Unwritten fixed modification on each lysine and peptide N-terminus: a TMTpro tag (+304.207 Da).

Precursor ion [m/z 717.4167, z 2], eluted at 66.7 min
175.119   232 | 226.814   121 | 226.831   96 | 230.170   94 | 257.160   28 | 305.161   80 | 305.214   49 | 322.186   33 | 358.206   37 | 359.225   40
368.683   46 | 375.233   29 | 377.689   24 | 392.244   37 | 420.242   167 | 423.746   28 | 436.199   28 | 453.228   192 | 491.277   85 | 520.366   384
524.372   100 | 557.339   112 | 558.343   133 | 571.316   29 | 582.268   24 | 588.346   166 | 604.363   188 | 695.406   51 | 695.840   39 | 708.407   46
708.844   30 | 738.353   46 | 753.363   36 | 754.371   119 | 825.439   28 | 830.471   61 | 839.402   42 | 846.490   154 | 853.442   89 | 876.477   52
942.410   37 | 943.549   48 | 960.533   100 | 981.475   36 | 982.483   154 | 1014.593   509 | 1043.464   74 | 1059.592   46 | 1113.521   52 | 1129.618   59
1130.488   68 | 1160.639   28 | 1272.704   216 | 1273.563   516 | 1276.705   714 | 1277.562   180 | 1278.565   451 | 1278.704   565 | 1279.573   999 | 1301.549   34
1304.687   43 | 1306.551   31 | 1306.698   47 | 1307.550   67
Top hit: DALLENVTVR
Estimated probability: 0.99
Modified residues: only the fixed ones
Formula: C56[13C]7H109N15[15N]2O20
Monoisotopic mass: 1432.8210 Da
Mass error: -1.5 ppm
Bond coverage: 8 of 9
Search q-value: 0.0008
Measured neutral mass: 1432.819 Da
Order not fixed by the main ion series: L4-E5
Fragment matches:
1014.593 y9
175.119 y1
604.363 b3
420.242 b1
588.346 y5
846.490 b5
960.533 b6
491.277 b2
830.471 y7
305.214 intact tag
943.549 y8
1059.592 b7
708.407 parent-H2O^2
392.244 a1
358.206 y3-NH3
375.233 y3
571.316 y5-NH3
1160.639 b8
257.160 y2-NH3

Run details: Proteolytic enzyme: trypsin. Spectrometer: Orbitrap Fusion Lumos.